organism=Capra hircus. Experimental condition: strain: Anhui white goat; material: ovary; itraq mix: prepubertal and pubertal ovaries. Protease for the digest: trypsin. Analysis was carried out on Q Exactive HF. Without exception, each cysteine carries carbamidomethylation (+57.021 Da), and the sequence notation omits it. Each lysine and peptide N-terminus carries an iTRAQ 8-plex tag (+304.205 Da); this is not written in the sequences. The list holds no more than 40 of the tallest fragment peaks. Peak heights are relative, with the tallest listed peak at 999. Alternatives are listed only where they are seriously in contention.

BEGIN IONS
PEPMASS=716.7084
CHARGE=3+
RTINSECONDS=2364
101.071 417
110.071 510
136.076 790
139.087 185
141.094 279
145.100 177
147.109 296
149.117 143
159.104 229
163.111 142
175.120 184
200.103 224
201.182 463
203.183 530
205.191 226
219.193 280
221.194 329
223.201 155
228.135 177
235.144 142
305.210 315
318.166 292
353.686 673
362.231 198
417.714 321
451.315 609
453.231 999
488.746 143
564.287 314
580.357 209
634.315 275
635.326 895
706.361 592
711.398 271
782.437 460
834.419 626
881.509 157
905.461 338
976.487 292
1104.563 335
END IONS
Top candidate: GSDAAQAAQYVAMEK
Reliability: 99%
Close rivals: none found
PTMs: only the fixed ones | Matched intensity: 50% | Bond coverage: 13 of 14 | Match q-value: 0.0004 | Neutral mass: 2147.103 Da | Stretches of unproven order: S2-D3
Matched peaks: y1 451.315, y2 580.357, y3 711.398, y4 782.437, y5 881.509, b1 362.231, b3 564.287, b4 635.326, b5 706.361, b6 834.419, b7 905.461, b8 976.487, b9 1104.563, int(AQ) 200.103, Imm-Q 101.071, Imm-Y 136.076, cleaved tag 305.210